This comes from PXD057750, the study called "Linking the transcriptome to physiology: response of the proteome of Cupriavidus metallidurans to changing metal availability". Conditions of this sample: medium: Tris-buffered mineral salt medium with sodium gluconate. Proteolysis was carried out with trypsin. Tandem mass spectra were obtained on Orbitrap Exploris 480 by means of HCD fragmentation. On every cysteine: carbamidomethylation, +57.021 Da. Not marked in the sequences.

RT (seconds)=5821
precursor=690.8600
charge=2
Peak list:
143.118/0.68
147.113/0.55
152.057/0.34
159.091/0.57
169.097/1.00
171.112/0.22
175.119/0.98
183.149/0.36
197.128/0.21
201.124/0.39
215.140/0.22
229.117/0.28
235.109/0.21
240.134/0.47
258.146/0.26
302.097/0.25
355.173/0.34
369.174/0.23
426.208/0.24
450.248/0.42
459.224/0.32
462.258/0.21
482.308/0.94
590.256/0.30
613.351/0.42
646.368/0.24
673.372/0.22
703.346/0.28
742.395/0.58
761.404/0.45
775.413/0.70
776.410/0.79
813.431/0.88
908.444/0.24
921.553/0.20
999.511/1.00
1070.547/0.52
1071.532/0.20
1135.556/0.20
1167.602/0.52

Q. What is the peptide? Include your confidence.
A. AAAPAWAEMPPLR
Match confidence: 0.99

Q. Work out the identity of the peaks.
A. 159.091 -> Imm-W; 175.119 -> y1; 240.134 -> internal-AAP; 482.308 -> y4; 613.351 -> y5; 742.395 -> y6; 813.431 -> y7; 999.511 -> y8; 1070.547 -> y9; 1167.602 -> y10